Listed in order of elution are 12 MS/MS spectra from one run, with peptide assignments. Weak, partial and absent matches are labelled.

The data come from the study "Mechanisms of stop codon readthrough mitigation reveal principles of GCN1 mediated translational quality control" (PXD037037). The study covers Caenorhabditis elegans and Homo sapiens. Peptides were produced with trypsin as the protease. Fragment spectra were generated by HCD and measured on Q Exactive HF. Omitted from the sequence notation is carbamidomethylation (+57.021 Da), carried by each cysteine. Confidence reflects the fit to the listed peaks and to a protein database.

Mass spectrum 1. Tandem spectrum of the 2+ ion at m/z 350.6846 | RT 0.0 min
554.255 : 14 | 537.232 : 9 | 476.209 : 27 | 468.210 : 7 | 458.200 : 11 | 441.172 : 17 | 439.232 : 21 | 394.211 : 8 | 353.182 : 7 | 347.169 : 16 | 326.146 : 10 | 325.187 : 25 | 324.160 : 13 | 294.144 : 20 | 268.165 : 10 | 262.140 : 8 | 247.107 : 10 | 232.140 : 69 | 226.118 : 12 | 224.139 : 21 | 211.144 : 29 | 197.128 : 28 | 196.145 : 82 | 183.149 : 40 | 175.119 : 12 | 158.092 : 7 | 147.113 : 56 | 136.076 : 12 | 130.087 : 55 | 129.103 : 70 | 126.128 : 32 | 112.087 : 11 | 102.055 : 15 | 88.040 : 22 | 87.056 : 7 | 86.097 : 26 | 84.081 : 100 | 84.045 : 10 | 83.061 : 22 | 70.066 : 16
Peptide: none found
Neutral mass: 699.355 Da

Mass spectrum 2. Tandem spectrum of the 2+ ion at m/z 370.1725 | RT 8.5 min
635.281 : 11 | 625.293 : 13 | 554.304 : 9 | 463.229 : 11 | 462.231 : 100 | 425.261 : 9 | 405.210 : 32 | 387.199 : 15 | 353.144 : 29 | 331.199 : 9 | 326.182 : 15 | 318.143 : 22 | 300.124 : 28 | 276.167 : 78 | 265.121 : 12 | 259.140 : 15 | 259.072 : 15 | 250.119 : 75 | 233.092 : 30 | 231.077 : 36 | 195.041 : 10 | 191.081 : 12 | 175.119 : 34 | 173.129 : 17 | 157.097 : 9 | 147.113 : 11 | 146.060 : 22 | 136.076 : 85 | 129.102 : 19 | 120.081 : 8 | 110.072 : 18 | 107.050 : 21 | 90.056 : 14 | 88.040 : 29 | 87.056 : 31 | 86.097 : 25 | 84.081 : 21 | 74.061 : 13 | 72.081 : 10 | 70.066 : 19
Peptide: no peptide assigned
Neutral mass: 738.330 Da

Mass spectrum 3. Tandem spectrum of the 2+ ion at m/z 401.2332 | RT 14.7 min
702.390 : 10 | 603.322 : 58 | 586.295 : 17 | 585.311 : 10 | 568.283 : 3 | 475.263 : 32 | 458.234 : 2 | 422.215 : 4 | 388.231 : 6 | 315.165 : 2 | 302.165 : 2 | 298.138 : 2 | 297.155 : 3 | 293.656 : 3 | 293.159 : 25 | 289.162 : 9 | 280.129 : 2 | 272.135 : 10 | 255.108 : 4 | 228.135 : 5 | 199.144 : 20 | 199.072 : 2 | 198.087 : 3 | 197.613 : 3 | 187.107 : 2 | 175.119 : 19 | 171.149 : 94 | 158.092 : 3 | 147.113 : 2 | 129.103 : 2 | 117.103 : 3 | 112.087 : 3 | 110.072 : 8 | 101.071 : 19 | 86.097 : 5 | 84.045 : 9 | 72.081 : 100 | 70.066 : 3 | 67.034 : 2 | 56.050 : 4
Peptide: VVQSVNR
Posterior probability: 0.95
Backbone bonds with an ion: 6 of 6; Neutral mass: 800.452 Da
Ions assigned: [(175.119, "y1"), (289.162, "y2"), (388.231, "y3"), (475.263, "y4"), (603.322, "y5"), (302.165, "y5++"), (702.390, "y6"), (199.144, "b2"), (158.092, "y1-NH3"), (272.135, "y2-NH3"), (458.234, "y4-NH3"), (585.311, "y5-H2O"), (586.295, "y5-NH3"), (293.159, "y5-H2O++"), (171.149, "a2"), (187.107, "internal-SV"), (228.135, "internal-VQ"), (297.155, "internal-VQS-H2O"), (315.165, "internal-VQS"), (72.081, "imm(V)"), (84.045, "imm(Q-NH3)"), (101.071, "imm(Q)"), (112.087, "imm(R-NH3)")]

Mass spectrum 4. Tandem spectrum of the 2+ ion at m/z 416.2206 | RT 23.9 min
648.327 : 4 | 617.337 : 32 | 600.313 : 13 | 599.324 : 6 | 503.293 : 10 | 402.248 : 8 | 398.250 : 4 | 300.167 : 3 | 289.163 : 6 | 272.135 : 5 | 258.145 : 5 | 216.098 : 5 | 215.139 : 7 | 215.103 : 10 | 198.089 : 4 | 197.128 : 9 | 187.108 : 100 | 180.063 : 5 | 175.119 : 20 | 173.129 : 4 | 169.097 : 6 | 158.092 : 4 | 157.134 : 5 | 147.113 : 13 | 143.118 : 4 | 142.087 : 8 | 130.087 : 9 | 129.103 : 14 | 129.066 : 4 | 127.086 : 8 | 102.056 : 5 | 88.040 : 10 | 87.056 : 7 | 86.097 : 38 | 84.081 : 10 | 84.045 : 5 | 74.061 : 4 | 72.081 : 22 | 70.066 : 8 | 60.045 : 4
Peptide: DVNTLNR
Posterior probability: 0.90
Backbone bonds with an ion: 5 of 6; Protein's organism: Caenorhabditis elegans; Neutral mass: 830.427 Da
Ions assigned: [(175.119, "y1"), (289.163, "y2"), (402.248, "y3"), (503.293, "y4"), (617.337, "y5"), (215.103, "b2"), (158.092, "y1-NH3"), (272.135, "y2-NH3"), (599.324, "y5-H2O"), (600.313, "y5-NH3"), (300.167, "y5-H2O++"), (88.040, "a1"), (187.108, "a2"), (197.128, "internal-TL-H2O"), (198.089, "internal-NT-H2O"), (215.139, "internal-TL"), (216.098, "internal-NT"), (72.081, "imm(V)"), (74.061, "imm(T)"), (86.097, "imm(L/I)"), (87.056, "imm(N)")]

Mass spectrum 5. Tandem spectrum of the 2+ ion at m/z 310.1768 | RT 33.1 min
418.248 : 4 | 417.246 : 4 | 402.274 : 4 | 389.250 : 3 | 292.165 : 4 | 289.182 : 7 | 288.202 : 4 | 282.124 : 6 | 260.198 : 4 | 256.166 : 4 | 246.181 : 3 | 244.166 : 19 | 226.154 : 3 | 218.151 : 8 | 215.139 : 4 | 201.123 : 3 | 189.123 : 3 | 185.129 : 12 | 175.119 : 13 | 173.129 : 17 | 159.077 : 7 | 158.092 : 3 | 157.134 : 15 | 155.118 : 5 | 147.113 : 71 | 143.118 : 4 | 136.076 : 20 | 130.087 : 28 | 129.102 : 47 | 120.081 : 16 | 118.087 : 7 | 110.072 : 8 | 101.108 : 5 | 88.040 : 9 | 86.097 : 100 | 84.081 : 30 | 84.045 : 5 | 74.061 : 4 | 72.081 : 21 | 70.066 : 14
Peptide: unassigned
Neutral mass: 618.339 Da

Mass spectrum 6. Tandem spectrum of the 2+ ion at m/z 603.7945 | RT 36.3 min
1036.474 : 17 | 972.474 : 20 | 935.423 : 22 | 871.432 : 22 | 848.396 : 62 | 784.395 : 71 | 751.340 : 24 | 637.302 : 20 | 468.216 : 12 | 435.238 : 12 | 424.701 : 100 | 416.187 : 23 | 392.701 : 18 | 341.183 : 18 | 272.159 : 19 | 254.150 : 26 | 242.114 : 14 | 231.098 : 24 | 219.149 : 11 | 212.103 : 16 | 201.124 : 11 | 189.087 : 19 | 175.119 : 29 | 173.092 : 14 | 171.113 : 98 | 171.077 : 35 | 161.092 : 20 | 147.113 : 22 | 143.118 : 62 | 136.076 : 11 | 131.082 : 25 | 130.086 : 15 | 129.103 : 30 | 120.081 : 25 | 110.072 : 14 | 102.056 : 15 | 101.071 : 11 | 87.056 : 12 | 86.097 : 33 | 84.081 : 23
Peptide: none found
Neutral mass: 1205.574 Da

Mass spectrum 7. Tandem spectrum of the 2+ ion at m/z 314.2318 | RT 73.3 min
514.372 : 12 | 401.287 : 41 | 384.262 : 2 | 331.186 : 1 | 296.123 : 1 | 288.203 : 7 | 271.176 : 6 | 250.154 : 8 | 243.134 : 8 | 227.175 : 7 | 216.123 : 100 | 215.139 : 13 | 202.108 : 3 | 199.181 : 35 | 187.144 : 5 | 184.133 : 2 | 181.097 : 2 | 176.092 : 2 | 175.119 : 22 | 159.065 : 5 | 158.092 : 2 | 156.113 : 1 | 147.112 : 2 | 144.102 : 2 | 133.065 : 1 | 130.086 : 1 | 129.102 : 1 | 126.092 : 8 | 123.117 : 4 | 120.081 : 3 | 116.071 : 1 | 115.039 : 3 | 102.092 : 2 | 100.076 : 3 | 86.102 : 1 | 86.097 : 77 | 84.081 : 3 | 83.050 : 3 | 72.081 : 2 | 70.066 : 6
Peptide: unassigned
Neutral mass: 626.449 Da

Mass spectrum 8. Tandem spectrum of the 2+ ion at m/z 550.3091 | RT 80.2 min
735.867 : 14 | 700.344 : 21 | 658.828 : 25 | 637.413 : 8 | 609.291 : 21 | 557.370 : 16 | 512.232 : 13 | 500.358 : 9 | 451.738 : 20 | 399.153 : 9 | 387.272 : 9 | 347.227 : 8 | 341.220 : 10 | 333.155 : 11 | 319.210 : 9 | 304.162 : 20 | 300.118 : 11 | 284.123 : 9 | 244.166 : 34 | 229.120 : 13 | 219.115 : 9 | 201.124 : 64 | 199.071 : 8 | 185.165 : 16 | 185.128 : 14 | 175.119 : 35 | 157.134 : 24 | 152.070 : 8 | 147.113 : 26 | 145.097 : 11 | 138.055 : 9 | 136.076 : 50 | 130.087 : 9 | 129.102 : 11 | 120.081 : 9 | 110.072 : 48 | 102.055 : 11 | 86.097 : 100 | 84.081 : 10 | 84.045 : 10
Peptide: not identified
Neutral mass: 1098.604 Da

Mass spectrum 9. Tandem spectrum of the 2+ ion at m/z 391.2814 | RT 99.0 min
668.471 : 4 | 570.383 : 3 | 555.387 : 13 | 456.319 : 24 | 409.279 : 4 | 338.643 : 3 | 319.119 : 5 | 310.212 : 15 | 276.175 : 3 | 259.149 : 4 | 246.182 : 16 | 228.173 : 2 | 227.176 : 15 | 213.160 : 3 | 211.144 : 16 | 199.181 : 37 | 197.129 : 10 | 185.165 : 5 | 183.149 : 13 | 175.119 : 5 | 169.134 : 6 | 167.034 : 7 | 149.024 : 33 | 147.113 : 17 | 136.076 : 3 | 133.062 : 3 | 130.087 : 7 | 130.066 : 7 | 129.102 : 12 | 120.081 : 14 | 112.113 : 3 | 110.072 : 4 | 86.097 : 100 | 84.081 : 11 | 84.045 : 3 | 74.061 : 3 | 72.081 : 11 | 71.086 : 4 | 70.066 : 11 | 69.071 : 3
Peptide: IIVPIVK
Posterior probability: 0.60
Lower-ranked matches: IIVPLVK (prob. 0.30)
Neutral mass: 780.548 Da
Ions assigned (top candidate): [(147.113, "y1"), (246.182, "y2"), (456.319, "y4"), (555.387, "y5"), (668.471, "y6"), (227.176, "b2"), (129.102, "y1-H2O"), (130.087, "y1-NH3"), (199.181, "a2"), (169.134, "internal-VP-CO"), (183.149, "internal-PI-CO"), (185.165, "internal-IV-CO"), (197.129, "internal-VP"), (211.144, "internal-PI"), (213.160, "internal-IV"), (310.212, "internal-IVP"), (409.279, "internal-VPIV"), (70.066, "imm(P)"), (72.081, "imm(V)"), (84.081, "imm(K-NH3)"), (86.097, "imm(L/I)")]

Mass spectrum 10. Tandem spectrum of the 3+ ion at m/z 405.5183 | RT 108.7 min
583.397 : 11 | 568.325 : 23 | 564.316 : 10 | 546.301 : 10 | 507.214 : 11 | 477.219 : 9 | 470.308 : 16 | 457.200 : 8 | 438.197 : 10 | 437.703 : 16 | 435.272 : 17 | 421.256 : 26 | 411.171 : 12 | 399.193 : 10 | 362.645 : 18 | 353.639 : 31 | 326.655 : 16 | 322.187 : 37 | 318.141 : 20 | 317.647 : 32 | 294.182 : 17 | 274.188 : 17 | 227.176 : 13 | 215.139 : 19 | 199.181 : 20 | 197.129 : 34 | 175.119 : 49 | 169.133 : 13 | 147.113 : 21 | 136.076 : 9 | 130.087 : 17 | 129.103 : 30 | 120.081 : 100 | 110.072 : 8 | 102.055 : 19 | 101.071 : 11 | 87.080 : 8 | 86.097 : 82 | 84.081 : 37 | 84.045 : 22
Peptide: none found
Neutral mass: 1213.533 Da

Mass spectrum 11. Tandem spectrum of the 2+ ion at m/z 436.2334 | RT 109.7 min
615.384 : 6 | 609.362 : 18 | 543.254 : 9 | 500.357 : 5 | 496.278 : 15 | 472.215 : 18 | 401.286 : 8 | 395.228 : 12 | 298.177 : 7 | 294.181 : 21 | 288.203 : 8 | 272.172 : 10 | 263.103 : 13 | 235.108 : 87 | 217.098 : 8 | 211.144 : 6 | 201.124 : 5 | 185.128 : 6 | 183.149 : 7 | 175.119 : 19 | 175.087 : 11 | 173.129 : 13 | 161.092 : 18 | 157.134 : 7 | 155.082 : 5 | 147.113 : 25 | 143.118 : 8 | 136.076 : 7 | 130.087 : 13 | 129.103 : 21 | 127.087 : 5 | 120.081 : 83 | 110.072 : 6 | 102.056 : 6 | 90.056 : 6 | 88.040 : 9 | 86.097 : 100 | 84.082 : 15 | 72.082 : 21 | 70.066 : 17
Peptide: DFLTTFK
Posterior probability: 0.90
Backbone bonds with an ion: 5 of 6; Protein's organism: Caenorhabditis elegans; Neutral mass: 870.452 Da
Ions assigned: [(147.113, "y1"), (294.181, "y2"), (395.228, "y3"), (496.278, "y4"), (609.362, "y5"), (263.103, "b2"), (129.103, "y1-H2O"), (130.087, "y1-NH3"), (88.040, "a1"), (235.108, "a2"), (84.082, "imm(K-NH3)"), (86.097, "imm(L/I)"), (120.081, "imm(F)")]

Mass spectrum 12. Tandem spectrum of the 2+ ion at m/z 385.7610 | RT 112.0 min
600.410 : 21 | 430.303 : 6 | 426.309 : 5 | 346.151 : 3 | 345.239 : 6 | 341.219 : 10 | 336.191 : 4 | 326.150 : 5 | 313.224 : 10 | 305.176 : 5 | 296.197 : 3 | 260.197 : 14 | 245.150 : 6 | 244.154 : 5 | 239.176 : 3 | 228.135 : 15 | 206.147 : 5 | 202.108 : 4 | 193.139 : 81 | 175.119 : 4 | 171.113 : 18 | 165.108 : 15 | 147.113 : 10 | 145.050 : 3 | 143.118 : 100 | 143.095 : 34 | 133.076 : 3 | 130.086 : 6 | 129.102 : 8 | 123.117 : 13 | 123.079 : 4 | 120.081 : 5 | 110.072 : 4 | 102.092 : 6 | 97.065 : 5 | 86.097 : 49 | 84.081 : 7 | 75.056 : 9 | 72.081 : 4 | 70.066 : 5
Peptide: GIGLGLLK
Posterior probability: 0.80
Lower-ranked matches: anything else (prob. 0.20)
Neutral mass: 769.507 Da
Ions assigned: [(147.113, "y1"), (260.197, "y2"), (430.303, "y4"), (600.410, "y6"), (171.113, "b2"), (228.135, "b3"), (341.219, "b4"), (129.102, "y1-H2O"), (130.086, "y1-NH3"), (143.118, "a2"), (313.224, "a4"), (84.081, "imm(K-NH3)"), (86.097, "imm(L/I)")]